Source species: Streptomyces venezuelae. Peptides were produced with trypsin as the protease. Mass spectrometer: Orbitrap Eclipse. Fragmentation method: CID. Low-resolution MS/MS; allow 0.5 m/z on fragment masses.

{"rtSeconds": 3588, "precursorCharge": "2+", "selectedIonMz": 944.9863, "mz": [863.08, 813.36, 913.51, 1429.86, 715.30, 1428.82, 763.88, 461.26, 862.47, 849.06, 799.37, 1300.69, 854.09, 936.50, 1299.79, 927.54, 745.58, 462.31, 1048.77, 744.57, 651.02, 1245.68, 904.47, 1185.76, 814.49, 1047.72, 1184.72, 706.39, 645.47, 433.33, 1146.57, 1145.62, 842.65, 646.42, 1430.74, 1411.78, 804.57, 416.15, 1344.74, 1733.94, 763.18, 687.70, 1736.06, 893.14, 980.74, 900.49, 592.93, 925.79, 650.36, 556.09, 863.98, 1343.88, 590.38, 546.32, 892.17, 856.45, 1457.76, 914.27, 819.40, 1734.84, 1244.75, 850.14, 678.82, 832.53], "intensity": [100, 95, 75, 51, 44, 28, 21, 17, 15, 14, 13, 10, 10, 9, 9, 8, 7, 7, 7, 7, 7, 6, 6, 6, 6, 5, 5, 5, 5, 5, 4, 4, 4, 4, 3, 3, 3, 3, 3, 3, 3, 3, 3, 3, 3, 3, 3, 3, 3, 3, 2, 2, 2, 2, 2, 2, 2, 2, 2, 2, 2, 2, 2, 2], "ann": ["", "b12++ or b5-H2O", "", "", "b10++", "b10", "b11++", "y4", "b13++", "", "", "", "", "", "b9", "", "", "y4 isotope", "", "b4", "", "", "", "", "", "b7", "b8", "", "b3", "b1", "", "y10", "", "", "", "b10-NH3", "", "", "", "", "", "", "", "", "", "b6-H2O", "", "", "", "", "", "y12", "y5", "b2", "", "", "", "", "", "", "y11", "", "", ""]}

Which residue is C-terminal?
Methionine, symbol M.

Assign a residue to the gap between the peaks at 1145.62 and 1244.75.
Between the peaks lies a gap of 99.13, matching valine (V), for which the residue mass is 99.07.

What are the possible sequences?
[TMTpro]-QLVVSSEHDEPVVM[Oxidation]
ID confidence: confident, 99%
Next best: none

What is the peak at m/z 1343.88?
Peak at m/z 1343.88, assigned y12: the last 12 residues (VVSSEHDEPVVM), charge 1+.

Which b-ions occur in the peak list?
b1, b2, b3, b4, b7, b8, b9, b10, b11 and b13.

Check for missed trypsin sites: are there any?
It has none.